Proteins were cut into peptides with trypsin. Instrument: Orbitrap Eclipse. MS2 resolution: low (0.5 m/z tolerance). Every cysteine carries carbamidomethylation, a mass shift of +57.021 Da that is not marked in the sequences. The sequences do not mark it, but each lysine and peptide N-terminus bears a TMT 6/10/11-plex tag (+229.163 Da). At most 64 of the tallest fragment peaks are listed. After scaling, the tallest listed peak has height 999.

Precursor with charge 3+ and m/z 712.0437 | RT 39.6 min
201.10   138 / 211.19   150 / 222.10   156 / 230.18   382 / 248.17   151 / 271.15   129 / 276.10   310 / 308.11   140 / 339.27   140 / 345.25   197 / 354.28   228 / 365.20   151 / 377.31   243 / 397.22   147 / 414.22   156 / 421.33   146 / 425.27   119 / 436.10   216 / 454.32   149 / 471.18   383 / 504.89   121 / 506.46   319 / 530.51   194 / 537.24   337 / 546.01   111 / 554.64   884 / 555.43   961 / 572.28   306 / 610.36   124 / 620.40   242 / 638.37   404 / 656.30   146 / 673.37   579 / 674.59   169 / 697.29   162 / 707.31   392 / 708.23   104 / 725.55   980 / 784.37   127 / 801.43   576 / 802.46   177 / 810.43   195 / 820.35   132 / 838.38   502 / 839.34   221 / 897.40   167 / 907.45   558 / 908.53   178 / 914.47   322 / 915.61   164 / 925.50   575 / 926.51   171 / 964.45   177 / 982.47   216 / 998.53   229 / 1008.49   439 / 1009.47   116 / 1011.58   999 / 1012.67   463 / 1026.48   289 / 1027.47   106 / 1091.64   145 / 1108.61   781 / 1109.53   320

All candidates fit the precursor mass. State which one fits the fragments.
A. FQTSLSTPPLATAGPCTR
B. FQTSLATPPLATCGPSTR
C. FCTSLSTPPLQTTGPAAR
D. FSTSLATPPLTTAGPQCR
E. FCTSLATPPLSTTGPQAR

FCTSLSTPPLQTTGPAAR, candidate C.

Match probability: 99%
Assignments: 414.22 [y4] | 471.18 [y5] | 572.28 [y6] | 673.37 [y7] | 801.43 [y8] | 914.47 [y9] | 1011.58 [y10] | 506.46 [y10^2+] | 1108.61 [y11] | 554.64 [y11^2+] | 377.31 [b1] | 537.24 [b2] | 638.37 [b3] | 838.38 [b5] | 925.50 [b6] | 1026.48 [b7] | 397.22 [y4-17] | 656.30 [y7-17] | 784.37 [y8-17] | 620.40 [b3-18] | 707.31 [b4-18] | 820.35 [b5-18] | 907.45 [b6-18] | 1008.49 [b7-18] | 610.36 [a3] | 810.43 [a5] | 998.53 [a7] | 708.23 [b4-18 13C] | 802.46 [y8 13C] | 839.34 [b5 13C] | 908.53 [b6-18 13C] | 915.61 [y9 13C] | 926.51 [b6 13C] | 1009.47 [b7-18 13C] | 1012.67 [y10 13C] | 1027.47 [b7 13C] | 1109.53 [y11 13C]